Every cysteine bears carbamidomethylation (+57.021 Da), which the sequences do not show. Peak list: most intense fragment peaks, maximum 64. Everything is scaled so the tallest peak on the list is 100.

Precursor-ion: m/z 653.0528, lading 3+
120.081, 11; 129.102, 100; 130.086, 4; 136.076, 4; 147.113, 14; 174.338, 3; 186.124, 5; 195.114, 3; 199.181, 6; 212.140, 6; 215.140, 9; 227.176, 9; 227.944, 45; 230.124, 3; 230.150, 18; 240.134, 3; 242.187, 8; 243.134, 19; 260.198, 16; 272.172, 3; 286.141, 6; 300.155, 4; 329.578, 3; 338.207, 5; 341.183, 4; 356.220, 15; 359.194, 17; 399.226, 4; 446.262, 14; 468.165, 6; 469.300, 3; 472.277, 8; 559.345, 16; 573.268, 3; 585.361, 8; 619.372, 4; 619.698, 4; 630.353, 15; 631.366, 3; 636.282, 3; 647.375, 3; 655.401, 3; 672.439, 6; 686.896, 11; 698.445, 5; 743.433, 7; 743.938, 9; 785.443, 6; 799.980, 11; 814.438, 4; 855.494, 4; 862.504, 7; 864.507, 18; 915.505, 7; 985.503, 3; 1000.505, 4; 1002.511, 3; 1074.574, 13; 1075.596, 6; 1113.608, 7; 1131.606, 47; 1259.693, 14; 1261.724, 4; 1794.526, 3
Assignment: TKEILLKGPDW[Trp->Kynurenin]ILGEIK
How sure: probable, 90%
Elemental formula: C91H153N21O26
Precursor error: +3.6 ppm
Bond coverage: 13 of 16
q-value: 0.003
Taxon: Heterocephalus glaber
Order not shown by the fragments: P9-D10, W11-I12, G14-E15
Ion assignments: 129.102 y1-H2O; 130.086 y1-NH3; 147.113 y1; 186.124 int KG; 199.181 int IL-CO; 212.140 b2-H2O; 215.140 int EI-CO; 227.176 int IL; 230.150 b2; 242.187 y2-H2O; 243.134 int EI; 260.198 y2; 300.155 int LGE; 338.207 int EIL-H2O; 341.183 b3-H2O; 356.220 int EIL; 359.194 b3; 446.262 y4; 469.300 int EILL; 472.277 b4; 559.345 y5; 585.361 b5; 619.372 y16³⁺; 630.353 y11²⁺; 647.375 prec-NH3³⁺; 655.401 y6-NH3; 686.896 y12²⁺; 698.445 b6; 743.433 y13²⁺; 743.938 y13²⁺ isotope; 799.980 y14²⁺; 855.494 y15-H2O²⁺; 862.504 y7; 864.507 y15²⁺; 1074.574 y9; 1131.606 y10; 1259.693 y11

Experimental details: The study covers Mus musculus and Heterocephalus glaber. The sample: extract: in-gel tryptic digest. The peptides come from proteins digested with trypsin. Measured on Orbitrap Exploris 480 (HCD).